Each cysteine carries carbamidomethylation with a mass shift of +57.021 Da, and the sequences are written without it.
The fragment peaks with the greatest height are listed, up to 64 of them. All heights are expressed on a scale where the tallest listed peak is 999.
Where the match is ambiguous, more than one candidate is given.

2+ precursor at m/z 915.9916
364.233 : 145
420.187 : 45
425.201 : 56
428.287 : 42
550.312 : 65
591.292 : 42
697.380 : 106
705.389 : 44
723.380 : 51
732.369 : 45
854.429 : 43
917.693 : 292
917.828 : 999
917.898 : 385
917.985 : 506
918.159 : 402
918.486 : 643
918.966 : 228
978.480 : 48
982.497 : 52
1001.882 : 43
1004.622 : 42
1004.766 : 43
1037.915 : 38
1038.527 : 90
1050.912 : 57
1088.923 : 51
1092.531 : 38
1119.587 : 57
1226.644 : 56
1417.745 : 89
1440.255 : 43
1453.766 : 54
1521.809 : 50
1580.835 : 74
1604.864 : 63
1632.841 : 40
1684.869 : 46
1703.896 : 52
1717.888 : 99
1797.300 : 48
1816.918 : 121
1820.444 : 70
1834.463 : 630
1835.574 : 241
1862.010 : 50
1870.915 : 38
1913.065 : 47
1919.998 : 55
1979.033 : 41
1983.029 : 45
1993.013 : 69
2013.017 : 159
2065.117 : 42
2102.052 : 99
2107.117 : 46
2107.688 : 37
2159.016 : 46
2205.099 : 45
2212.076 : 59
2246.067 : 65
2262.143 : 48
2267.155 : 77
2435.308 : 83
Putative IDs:
* IHLWFKPEELIDYK | moderate
Peak labels:
364.233 : 145 b3
420.187 : 45 ?
425.201 : 56 y3
428.287 : 42 ?
550.312 : 65 b4
591.292 : 42 ?
697.380 : 106 b5
705.389 : 44 ?
723.380 : 51 ?
732.369 : 45 ?
854.429 : 43 ?
917.693 : 292 ?
917.828 : 999 ?
917.898 : 385 ?
917.985 : 506 ?
918.159 : 402 ?
918.486 : 643 ?
918.966 : 228 ?
978.480 : 48 ?
982.497 : 52 ?
1001.882 : 43 ?
1004.622 : 42 ?
1004.766 : 43 ?
1037.915 : 38 ?
1038.527 : 90 ?
1050.912 : 57 ?
1088.923 : 51 ?
1092.531 : 38 ?
1119.587 : 57 ?
1226.644 : 56 ?
1417.745 : 89 ?
1440.255 : 43 ?
1453.766 : 54 ?
1521.809 : 50 b12
1580.835 : 74 y12
1604.864 : 63 ?
1632.841 : 40 ?
1684.869 : 46 b13
1703.896 : 52 ?
1717.888 : 99 y13
1797.300 : 48 ?
1816.918 : 121 ?
1820.444 : 70 ?
1834.463 : 630 ?
1835.574 : 241 ?
1862.010 : 50 ?
1870.915 : 38 ?
1913.065 : 47 ?
1919.998 : 55 ?
1979.033 : 41 ?
1983.029 : 45 ?
1993.013 : 69 ?
2013.017 : 159 ?
2065.117 : 42 ?
2102.052 : 99 ?
2107.117 : 46 ?
2107.688 : 37 ?
2159.016 : 46 ?
2205.099 : 45 ?
2212.076 : 59 ?
2246.067 : 65 ?
2262.143 : 48 ?
2267.155 : 77 ?
2435.308 : 83 ?

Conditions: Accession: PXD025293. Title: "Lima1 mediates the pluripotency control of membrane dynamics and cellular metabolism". The sample material stems from Mus musculus. Experimental condition: treatment: proximity-dependent biotinylation of Lima1 interactors; extract: anti-biotin antibody enrichment of biotinylated peptides. The digesting enzyme was trypsin. Mass spectrometer: timsTOF Pro. Fragments with a clear isotope pattern were recalculated as singly charged ions.